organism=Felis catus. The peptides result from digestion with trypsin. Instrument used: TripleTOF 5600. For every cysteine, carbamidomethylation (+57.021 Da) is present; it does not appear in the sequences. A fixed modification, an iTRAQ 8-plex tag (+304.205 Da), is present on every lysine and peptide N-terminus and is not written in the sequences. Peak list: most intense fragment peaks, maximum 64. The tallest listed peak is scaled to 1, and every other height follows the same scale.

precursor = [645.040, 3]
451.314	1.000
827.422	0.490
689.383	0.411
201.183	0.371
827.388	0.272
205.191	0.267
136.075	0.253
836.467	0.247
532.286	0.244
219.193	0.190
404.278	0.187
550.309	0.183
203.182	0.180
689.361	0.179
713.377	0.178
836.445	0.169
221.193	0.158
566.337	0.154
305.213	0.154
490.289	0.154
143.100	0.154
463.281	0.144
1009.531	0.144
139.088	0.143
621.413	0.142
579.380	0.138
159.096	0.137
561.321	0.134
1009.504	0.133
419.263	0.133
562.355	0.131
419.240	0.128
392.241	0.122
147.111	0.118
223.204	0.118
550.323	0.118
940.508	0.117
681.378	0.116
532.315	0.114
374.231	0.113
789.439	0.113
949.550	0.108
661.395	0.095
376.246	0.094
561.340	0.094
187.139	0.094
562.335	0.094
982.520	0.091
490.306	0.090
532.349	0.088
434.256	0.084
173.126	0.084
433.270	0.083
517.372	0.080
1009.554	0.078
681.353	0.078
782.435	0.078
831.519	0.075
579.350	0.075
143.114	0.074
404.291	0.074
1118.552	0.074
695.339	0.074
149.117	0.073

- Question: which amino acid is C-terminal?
  That is lysine (K).

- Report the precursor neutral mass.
  First m/z − 1.00728, then × 3: 1932.098 Da.

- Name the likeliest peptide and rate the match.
  SASYNLSLTLQK
Posterior probability: 0.99

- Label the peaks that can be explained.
  451.31 = y1 | 579.38 = y2 | 392.24 = b1 | 463.28 = b2 | 550.31 = b3 | 713.38 = b4 | 827.42 = b5 | 940.51 = b6 | 562.36 = y2-NH3 | 1009.53 = b7-H2O | 136.08 = imm Y | 305.21 = intact tag

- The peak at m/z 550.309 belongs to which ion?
  Ion: b3. m/z: 550.309. Corresponds to the first 3 residues (SAS), charge 1+.